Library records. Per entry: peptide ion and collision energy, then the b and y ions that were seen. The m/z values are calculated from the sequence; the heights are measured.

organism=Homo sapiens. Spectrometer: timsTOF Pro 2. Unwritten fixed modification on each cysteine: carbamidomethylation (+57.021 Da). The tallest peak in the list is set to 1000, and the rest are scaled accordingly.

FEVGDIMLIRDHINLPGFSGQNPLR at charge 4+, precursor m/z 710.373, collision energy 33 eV
- 277.118 | 1000 b2
- 385.256 | 269 y3
- 386.209 | 380 y7(2+)
- 459.743 | 250 y8(2+)
- 499.299 | 324 y4
- 536.780 | 435 y10(2+)
- 627.357 | 204 y5
- 684.379 | 500 y6
- 771.411 | 528 y7
- 827.424 | 769 b14(2+)
- 961.004 | 417 b17(2+)
- 975.501 | 111 y9
- 1024.063 | 120 y18(2+)
- 1072.553 | 296 y10
- 1289.656 | 102 b11
- 1299.680 | 370 y12
- 1426.715 | 481 b12

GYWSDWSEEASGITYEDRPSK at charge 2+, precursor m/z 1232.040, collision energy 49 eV
- 487.299 | 491 y4
- 731.368 | 1000 y6
- 882.342 | 218 b7
- 995.479 | 182 y8
- 1165.585 | 527 y10
- 1252.617 | 945 y11
- 1323.654 | 418 y12
- 1468.602 | 364 b13

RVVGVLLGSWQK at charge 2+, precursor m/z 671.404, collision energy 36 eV
- 275.171 | 279 y2
- 461.251 | 1000 y3
- 511.335 | 768 b5
- 548.283 | 616 y4
- 605.304 | 779 y5
- 624.419 | 640 b6
- 718.388 | 279 y6
- 737.503 | 419 b7
- 794.525 | 244 b8
- 831.472 | 465 y7
- 881.557 | 372 b9
- 987.562 | 163 y9
- 1067.636 | 116 b10
- 1185.699 | 140 y11
- 1195.695 | 663 b11

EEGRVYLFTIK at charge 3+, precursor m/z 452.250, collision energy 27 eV
- 260.197 | 1000 y2
- 361.245 | 125 y3
- 508.313 | 784 y4
- 621.397 | 602 y5
- 734.347 | 602 b6

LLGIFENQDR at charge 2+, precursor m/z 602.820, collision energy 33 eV
- 418.204 | 742 y3
- 532.247 | 194 y4
- 661.290 | 564 y5
- 808.358 | 436 y6
- 978.464 | 1000 y8

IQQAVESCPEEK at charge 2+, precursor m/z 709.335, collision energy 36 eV
- 242.150 | 246 b2
- 276.155 | 246 y2
- 370.208 | 790 b3
- 441.246 | 404 b4
- 502.251 | 790 y4
- 540.314 | 474 b5
- 662.281 | 438 y5
- 749.313 | 684 y6
- 878.356 | 386 y7
- 977.424 | 649 y8
- 1048.462 | 1000 y9
- 1176.520 | 228 y10

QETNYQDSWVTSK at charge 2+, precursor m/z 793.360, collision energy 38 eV
- 335.193 | 419 y3
- 359.156 | 871 b3
- 434.261 | 1000 y4
- 473.199 | 177 b4
- 620.340 | 597 y5
- 707.372 | 581 y6
- 822.399 | 564 y7
- 879.348 | 791 b7
- 950.458 | 210 y8
- 1113.521 | 371 y9
- 1152.459 | 484 b9
- 1227.564 | 177 y10
- 1328.612 | 403 y11

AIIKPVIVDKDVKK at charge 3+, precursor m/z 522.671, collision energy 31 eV
- 275.208 | 416 y2
- 366.716 | 326 y6(2+)
- 374.276 | 427 y3
- 416.250 | 832 y7(2+)
- 426.307 | 753 b4
- 489.303 | 494 y4
- 523.360 | 843 b5
- 570.853 | 989 y10(2+)
- 617.398 | 989 y5
- 622.429 | 1000 b6
- 634.900 | 236 y11(2+)
- 732.425 | 730 y6
- 735.513 | 169 b7
- 831.493 | 146 y7
- 944.578 | 259 y8
- 1043.646 | 326 y9
- 1140.699 | 124 y10

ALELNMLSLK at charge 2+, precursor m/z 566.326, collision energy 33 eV
- 260.197 | 402 y2
- 314.171 | 126 b3
- 347.229 | 839 y3
- 427.255 | 264 b4
- 460.313 | 816 y4
- 591.353 | 540 y5
- 705.396 | 1000 y6
- 818.480 | 770 y7
- 947.523 | 115 y8